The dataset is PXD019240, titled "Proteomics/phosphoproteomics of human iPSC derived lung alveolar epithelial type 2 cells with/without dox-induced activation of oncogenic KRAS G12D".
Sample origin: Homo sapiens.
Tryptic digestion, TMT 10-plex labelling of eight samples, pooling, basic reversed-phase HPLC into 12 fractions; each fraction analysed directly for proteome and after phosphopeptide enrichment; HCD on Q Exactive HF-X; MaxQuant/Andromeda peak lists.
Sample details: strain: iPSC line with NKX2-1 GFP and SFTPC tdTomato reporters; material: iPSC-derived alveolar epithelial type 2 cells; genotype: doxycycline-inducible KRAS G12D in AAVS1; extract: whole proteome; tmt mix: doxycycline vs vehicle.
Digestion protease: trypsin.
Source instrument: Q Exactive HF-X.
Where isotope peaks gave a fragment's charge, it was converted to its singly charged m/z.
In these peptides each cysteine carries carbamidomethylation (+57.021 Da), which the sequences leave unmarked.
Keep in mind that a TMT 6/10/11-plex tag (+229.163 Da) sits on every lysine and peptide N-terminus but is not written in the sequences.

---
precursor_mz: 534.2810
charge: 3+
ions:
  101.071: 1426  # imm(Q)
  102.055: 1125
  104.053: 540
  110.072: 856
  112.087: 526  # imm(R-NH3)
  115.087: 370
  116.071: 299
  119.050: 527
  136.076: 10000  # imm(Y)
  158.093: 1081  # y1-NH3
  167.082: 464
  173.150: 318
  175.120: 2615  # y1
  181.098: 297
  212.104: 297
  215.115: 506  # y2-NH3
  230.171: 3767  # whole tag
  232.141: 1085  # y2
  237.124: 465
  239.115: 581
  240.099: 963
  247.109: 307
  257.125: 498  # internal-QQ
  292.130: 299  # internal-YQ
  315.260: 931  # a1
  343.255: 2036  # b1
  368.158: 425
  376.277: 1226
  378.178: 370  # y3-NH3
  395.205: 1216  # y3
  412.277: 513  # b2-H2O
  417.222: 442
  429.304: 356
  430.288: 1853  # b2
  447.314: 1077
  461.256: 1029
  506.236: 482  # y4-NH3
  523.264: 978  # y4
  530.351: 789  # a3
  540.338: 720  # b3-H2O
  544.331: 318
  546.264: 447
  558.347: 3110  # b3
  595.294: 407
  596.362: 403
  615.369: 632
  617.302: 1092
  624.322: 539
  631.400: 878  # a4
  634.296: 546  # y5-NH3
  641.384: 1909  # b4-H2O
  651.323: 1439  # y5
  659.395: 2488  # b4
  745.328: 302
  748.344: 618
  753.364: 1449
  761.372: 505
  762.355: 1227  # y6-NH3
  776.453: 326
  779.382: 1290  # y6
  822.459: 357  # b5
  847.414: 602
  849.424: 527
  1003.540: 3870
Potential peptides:
1) ISQTYQQQYGR | 0.99
Calculated monoisotopic mass: 1599.8208 Da; Error: +0.2 ppm; Matched intensity: 65%; Bonds covered: 10 of 10; Protein match: Annexin A4 (ANXA4, P09525); Location: 124-134